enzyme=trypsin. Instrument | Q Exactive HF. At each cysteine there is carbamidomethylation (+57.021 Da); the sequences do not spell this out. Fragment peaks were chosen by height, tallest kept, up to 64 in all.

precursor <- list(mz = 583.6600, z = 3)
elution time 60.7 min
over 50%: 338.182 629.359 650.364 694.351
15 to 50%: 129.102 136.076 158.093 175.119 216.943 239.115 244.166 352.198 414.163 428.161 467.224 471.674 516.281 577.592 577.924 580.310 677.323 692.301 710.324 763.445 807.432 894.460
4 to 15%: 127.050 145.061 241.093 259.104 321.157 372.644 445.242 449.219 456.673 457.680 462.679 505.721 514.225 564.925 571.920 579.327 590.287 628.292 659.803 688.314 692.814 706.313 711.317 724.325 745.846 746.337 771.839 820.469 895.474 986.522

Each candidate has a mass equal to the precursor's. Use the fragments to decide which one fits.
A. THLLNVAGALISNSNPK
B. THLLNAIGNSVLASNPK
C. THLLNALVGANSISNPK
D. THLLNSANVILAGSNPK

Choice B (THLLNAIGNSVLASNPK).

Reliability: 99%
Ion assignments:
m/z 129.102: y1-H2O
m/z 239.115: b2
m/z 241.093: int GNS-H2O
m/z 244.166: y2
m/z 259.104: int GNS
m/z 352.198: b3
m/z 445.242: y4
m/z 516.281: y5
m/z 579.327: b5
m/z 629.359: y6
m/z 650.364: b6
m/z 763.445: b7
m/z 820.469: b8
m/z 986.522: y10